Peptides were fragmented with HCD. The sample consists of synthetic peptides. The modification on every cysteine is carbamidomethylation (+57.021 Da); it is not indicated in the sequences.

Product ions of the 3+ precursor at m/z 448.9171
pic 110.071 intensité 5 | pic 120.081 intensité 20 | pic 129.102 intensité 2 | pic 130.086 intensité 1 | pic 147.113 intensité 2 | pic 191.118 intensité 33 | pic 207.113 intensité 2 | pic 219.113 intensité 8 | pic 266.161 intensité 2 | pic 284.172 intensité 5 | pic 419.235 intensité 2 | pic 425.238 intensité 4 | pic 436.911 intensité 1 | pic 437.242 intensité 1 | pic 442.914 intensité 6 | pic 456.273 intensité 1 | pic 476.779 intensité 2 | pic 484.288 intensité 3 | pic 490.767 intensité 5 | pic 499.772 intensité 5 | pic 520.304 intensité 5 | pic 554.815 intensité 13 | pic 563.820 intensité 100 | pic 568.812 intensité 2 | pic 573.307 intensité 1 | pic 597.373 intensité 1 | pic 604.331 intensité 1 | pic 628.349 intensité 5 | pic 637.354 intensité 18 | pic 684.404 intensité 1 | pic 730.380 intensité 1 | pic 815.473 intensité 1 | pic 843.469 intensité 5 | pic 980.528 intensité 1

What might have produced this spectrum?
AFSQRASLSIHK
Match probability: 0.99
Could also be: n/a

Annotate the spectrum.
147.113 (y1), 284.172 (y2), 484.288 (y4), 597.373 (y5), 684.404 (y6), 456.273 (y8^2+), 520.304 (y9^2+), 563.820 (y10^2+), 637.354 (y11^2+), 425.238 (y11^3+), 219.113 (b2), 129.102 (y1-H2O), 130.086 (y1-NH3), 266.161 (y2-H2O), 554.815 (y10-H2O^2+), 628.349 (y11-H2O^2+), 191.118 (a2), 442.914 (precursor-H2O^3+), 110.071 (immonium H), 120.081 (immonium F)